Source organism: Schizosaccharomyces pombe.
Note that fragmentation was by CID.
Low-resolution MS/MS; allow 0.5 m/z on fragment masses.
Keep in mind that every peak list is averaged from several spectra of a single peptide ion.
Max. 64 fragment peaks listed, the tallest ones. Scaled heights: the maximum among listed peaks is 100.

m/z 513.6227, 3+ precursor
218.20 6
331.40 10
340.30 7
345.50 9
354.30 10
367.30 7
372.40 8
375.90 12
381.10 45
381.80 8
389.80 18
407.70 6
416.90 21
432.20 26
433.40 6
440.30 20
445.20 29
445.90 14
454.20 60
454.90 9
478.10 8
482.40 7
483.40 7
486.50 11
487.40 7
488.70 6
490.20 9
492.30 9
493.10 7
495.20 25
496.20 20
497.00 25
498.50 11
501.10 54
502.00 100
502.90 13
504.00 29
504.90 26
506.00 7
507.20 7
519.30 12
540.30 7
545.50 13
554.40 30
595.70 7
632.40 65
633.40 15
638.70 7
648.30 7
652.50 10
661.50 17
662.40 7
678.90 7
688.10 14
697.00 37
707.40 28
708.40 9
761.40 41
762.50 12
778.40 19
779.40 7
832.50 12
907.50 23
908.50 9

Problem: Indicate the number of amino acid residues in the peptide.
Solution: It contains 15 residues.

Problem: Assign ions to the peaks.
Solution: 218.20 y2; 354.30 b7^2; 372.40 y7-18^2; 381.10 y7^2; 389.80 b8^2; 407.70 y8-18^2; 416.90 y8^2; 432.20 y4; 433.40 y4 13C; 445.20 b9-18^2; 454.20 b9^2; 502.00 y10^2; 519.30 y5; 554.40 b11^2; 632.40 y6; 633.40 y6 13C; 652.50 b13-18^2; 661.50 b13^2; 697.00 b14^2; 707.40 b7; 708.40 b7 13C; 761.40 y7; 762.50 y7 13C; 778.40 b8; 779.40 b8 13C; 832.50 y8; 907.50 b9; 908.50 b9 13C

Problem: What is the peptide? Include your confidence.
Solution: NTHALGLAEISTLAK
Reliability: very high, 99%

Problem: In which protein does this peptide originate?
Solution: Dihydrolipoyllysine-residue acetyltransferase component of pyruvate dehydrogenase complex, mitochondrial (lat1, O59816), residues 363 to 377.

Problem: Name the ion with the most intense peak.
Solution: The peak at m/z 502.00 belongs to y10^2, i.e. the last 10 residues (GLAEISTLAK), charge 2+.

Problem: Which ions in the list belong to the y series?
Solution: y2, y4, y5, y6, y7, y8 and y10.

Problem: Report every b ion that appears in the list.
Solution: b7, b8, b9, b11, b13 and b14.